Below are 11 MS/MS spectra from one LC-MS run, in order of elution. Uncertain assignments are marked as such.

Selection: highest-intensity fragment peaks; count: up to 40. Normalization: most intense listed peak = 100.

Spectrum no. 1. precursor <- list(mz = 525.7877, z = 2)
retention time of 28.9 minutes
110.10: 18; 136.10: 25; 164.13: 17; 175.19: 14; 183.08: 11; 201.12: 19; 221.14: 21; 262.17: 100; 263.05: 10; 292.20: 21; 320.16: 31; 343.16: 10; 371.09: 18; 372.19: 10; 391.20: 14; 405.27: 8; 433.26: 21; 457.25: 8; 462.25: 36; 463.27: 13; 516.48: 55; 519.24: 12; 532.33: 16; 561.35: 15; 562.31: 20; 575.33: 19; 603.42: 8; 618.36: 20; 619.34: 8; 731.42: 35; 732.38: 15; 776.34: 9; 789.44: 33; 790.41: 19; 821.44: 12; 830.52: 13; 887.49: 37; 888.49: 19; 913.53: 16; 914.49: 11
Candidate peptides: {"(+26)-HGVIVAADSR": "high"}
Theoretical neutral mass: 1049.5618 Da | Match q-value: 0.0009 | Stretches of unproven order: A7-D8
Peak labels: 110.10 -> imm. H, 136.10 -> a1, 164.13 -> b1, 175.19 -> y1, 221.14 -> b2, 262.17 -> y2, 292.20 -> a3, 320.16 -> b3, 405.27 -> a4, 433.26 -> b4, 516.48 -> parent-H2O++, 519.24 -> y5, 532.33 -> b5, 603.42 -> b6, 618.36 -> y6, 619.34 -> y6 isotope, 731.42 -> y7, 732.38 -> y7 isotope, 789.44 -> b8, 790.41 -> b8 isotope, 830.52 -> y8, 887.49 -> y9, 888.49 -> y9 isotope

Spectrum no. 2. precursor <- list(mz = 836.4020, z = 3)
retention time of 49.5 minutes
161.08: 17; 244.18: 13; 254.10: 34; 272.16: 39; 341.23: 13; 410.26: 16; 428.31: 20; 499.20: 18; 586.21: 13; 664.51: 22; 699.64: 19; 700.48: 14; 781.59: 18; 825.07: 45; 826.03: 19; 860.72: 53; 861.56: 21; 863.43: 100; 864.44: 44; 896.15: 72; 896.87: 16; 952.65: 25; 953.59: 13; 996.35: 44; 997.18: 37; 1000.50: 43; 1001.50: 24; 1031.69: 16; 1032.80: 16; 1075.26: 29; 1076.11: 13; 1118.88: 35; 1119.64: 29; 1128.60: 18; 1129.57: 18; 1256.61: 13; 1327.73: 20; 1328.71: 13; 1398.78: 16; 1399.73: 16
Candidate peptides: {"(ac)-TQSSASLAASYAAQQHPQAAASYR": "high"}
Molecular formula: C106H163N33O38 | Theoretical neutral mass: 2506.1837 Da | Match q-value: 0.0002 | Stretches of unproven order: T1-Q2, P17-R24
Peak labels: 244.18 -> a2, 254.10 -> b2-H2O, 272.16 -> b2, 341.23 -> b3-H2O, 499.20 -> b5-H2O, 586.21 -> b6-H2O, 664.51 -> y12++, 699.64 -> y13++, 781.59 -> y14++, 825.07 -> y15++, 860.72 -> y16++, 863.43 -> y8, 864.44 -> y8 isotope, 896.15 -> y17++, 952.65 -> y18++, 996.35 -> y19++, 1000.50 -> y9, 1001.50 -> y9 isotope, 1031.69 -> y20++, 1075.26 -> y21++, 1118.88 -> y22++, 1128.60 -> y10, 1256.61 -> y11, 1327.73 -> y12, 1328.71 -> y12 isotope, 1398.78 -> y13, 1399.73 -> y13 isotope

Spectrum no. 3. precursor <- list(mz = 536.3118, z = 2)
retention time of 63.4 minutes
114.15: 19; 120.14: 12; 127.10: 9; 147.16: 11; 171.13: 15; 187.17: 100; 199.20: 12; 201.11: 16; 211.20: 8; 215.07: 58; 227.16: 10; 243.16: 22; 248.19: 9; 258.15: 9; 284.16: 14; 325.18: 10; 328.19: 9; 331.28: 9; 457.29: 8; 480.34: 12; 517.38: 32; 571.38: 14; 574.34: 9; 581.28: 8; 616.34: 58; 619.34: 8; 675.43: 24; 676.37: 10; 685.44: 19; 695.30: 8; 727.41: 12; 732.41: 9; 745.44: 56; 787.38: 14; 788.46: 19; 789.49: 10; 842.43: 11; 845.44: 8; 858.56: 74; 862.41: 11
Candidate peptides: {"(ac)-AGILTTLNAR": "very low"}
Peak labels: 114.15 -> b1, 171.13 -> b2, 284.16 -> b3, 480.34 -> b5-H2O, 571.38 -> a6, 574.34 -> y5, 581.28 -> b6-H2O, 675.43 -> y6, 676.37 -> y6 isotope, 788.46 -> y7, 789.49 -> y7 isotope

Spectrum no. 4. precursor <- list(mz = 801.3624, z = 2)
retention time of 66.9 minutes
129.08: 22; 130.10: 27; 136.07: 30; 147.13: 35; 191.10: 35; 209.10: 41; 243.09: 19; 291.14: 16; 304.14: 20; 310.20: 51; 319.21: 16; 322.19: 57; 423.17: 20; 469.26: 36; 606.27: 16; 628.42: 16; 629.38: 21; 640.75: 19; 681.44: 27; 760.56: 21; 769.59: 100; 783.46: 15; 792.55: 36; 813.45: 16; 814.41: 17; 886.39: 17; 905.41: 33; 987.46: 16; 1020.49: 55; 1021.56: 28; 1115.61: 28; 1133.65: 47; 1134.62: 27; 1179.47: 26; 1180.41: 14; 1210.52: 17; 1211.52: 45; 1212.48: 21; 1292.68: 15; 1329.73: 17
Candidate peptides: {"EGLM(ox)LDSHEELYK, carrying a sodium ion in place of a proton (+21.982 Da) at an undetermined site": "high"}
Peak labels: 129.08 -> y1-H2O, 130.10 -> y1-NH3, 136.07 -> imm. Y, 147.13 -> y1, 191.10 -> b2-H2O, 209.10 -> b2, 304.14 -> b3-H2O, 310.20 -> y2, 322.19 -> b3, 423.17 -> y3, 469.26 -> b4, 640.75 -> y10++, 681.44 -> y5, 792.55 -> parent-H2O++, 905.41 -> y7, 1020.49 -> y8, 1021.56 -> y8 isotope, 1115.61 -> y9-H2O, 1133.65 -> y9, 1134.62 -> y9 isotope, 1179.47 -> b10, 1180.41 -> b10 isotope, 1292.68 -> b11

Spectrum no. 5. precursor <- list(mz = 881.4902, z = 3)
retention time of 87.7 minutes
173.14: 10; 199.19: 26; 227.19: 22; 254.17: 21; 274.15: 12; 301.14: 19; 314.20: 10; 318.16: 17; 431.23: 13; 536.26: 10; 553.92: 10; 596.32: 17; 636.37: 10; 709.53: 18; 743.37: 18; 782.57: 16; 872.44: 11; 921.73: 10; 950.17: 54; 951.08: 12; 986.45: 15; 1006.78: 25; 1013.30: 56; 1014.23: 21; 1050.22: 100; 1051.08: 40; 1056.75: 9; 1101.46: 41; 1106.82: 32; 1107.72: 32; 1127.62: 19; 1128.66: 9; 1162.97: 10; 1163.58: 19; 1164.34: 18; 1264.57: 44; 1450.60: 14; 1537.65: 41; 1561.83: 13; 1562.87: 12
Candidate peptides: no confident match

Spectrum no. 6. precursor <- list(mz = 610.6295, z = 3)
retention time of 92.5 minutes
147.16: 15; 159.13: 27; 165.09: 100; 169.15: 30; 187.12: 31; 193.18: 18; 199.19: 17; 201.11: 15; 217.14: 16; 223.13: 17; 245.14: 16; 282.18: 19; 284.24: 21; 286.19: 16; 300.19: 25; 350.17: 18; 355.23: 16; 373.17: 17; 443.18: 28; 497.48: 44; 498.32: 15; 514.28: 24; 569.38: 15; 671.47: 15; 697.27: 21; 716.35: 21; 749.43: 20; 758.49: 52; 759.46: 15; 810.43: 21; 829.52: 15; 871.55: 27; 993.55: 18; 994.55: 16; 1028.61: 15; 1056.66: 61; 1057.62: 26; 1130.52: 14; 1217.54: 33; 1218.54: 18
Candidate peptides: {"(ac)-VWDAVSGDELM(ox)TLAHK": "moderate"}
Peak labels: 147.16 -> y1, 159.13 -> imm. W, 284.24 -> y2, 300.19 -> a2, 355.23 -> y3, 443.18 -> b3, 514.28 -> b4, 569.38 -> y5, 716.35 -> y6, 829.52 -> y7, 1130.52 -> y10, 1217.54 -> y11, 1218.54 -> y11 isotope

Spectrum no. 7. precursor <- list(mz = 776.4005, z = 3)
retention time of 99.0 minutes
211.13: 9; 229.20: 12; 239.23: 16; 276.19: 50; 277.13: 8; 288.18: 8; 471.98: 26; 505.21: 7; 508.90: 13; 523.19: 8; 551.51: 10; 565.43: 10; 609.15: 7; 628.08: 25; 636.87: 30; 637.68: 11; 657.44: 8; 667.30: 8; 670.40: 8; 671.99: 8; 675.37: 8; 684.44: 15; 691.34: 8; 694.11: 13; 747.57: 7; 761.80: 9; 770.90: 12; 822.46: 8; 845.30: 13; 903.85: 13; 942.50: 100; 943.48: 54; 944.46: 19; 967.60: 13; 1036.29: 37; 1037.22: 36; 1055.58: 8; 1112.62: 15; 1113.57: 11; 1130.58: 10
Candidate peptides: {"(ac)-TLHEWLQQHGIPGLQGVDTR": "high"}
Molecular formula: C103H159N31O31 | Theoretical neutral mass: 2326.1818 Da | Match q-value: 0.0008 | Stretches of unproven order: T1-L2, W5-L6, Q7-H9, G13-L14, Q15-D18, T19-R20
Peak labels: 229.20 -> a2, 239.23 -> b2-H2O, 276.19 -> y2, 471.98 -> y9++, 505.21 -> b4-H2O, 523.19 -> b4, 628.08 -> b10-H2O++, 636.87 -> b10++, 657.44 -> y6-H2O, 675.37 -> y6, 684.44 -> b11-H2O++, 691.34 -> b5-H2O or y18+++, 822.46 -> b6, 845.30 -> y8, 942.50 -> y9, 943.48 -> y9 isotope, 967.60 -> y17++, 1036.29 -> y18++, 1055.58 -> y10, 1112.62 -> y11, 1113.57 -> y11 isotope

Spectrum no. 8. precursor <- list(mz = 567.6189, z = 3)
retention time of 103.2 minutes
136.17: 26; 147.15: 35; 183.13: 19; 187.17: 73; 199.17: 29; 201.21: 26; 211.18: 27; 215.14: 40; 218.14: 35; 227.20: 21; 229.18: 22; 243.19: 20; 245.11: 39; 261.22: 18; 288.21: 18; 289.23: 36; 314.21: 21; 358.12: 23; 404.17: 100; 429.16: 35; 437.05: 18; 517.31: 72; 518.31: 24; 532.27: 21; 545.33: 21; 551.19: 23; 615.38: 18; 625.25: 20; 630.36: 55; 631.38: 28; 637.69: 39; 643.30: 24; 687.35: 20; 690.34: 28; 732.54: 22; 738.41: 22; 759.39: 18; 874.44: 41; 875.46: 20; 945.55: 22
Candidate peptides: {"TIAEC(nem)LADELIN(deam)AAK": "very high"}
Molecular formula: C73H121N17O27S | Theoretical neutral mass: 1699.8339 Da | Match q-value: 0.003 | Stretches of unproven order: T1-I2, A3-C5
Peak labels: 147.15 -> y1, 187.17 -> a2, 201.21 -> y2-NH3, 215.14 -> b2, 218.14 -> y2, 289.23 -> y3, 404.17 -> y4, 517.31 -> y5, 518.31 -> y5 isotope, 625.25 -> b5-H2O, 630.36 -> y6, 631.38 -> y6 isotope, 643.30 -> b5, 738.41 -> b6-H2O, 759.39 -> y7, 874.44 -> y8, 875.46 -> y8 isotope, 945.55 -> y9

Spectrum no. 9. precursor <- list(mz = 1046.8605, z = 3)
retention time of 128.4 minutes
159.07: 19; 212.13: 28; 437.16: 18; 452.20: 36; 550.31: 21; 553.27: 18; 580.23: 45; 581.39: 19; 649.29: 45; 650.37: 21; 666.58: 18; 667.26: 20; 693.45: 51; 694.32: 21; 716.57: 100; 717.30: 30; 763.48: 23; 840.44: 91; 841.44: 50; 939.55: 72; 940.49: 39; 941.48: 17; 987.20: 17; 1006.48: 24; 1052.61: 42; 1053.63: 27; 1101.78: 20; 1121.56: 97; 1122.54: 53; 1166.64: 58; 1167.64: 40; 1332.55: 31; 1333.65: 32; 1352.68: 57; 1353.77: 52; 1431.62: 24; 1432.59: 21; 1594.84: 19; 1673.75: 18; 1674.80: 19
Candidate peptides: no reliable match

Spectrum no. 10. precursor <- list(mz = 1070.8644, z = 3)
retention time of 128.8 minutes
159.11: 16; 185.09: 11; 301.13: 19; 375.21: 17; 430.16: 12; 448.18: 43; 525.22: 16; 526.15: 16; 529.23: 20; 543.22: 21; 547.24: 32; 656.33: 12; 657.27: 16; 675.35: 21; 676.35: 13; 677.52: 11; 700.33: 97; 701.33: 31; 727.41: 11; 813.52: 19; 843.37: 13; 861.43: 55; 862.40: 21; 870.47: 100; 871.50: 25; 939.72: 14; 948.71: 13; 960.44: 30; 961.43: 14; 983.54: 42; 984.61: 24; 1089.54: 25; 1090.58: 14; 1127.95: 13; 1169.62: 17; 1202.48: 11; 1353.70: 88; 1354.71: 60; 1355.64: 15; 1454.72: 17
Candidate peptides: {"(ac)-EEFVQWVELLPDTQTPSWLGLPNNAER": "high"}
Molecular formula: C146H216N36O46 | Theoretical neutral mass: 3209.5669 Da | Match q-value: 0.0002 | Stretches of unproven order: E1-E2, P11-Q14, P16-S17, P22-N24, A25-R27
Peak labels: 159.11 -> imm. W, 301.13 -> b2, 375.21 -> y3, 430.16 -> b3-H2O, 448.18 -> b3, 529.23 -> b4-H2O, 547.24 -> b4, 657.27 -> b5-H2O, 675.35 -> b5, 700.33 -> y6, 701.33 -> y6 isotope, 813.52 -> y7, 843.37 -> b6-H2O, 861.43 -> b6, 862.40 -> b6 isotope, 870.47 -> y8, 871.50 -> y8 isotope, 939.72 -> y17-H2O++, 948.71 -> y17++, 960.44 -> b7, 961.43 -> b7 isotope, 983.54 -> y9, 984.61 -> y9 isotope, 1089.54 -> b8, 1090.58 -> b8 isotope, 1169.62 -> y10, 1202.48 -> b9, 1353.70 -> y12, 1354.71 -> y12 isotope, 1454.72 -> y13

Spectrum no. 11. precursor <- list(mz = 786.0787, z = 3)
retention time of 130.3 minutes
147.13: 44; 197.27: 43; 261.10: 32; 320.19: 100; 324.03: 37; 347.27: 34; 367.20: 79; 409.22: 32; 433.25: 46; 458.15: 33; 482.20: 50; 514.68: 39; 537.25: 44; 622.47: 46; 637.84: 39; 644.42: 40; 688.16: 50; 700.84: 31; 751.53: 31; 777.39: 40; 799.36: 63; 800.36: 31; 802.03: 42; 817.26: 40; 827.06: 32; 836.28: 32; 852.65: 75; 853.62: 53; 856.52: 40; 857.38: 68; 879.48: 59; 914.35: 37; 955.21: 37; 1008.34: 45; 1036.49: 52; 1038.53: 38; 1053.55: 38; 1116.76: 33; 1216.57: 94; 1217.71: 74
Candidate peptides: {"(ac)-YNLPESAPLIYNSFAQFLVK": "very low"}
Peak labels: 147.13 -> y1, 320.19 -> b2, 433.25 -> b3, 817.26 -> b7, 852.65 -> y7, 853.62 -> y7 isotope, 914.35 -> b8 or y16++, 1053.55 -> y9, 1216.57 -> y10, 1217.71 -> y10 isotope

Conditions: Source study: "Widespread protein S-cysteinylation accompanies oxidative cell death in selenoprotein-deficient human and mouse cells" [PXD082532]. The study covers Homo sapiens and Mus musculus. The sample: extract: in-gel tryptic digest. Proteins were cut into peptides with trypsin. MS2 spectra: HCD, acquired on Orbitrap Fusion Lumos. Fragments were measured at unit resolution, so match them within 0.5 m/z.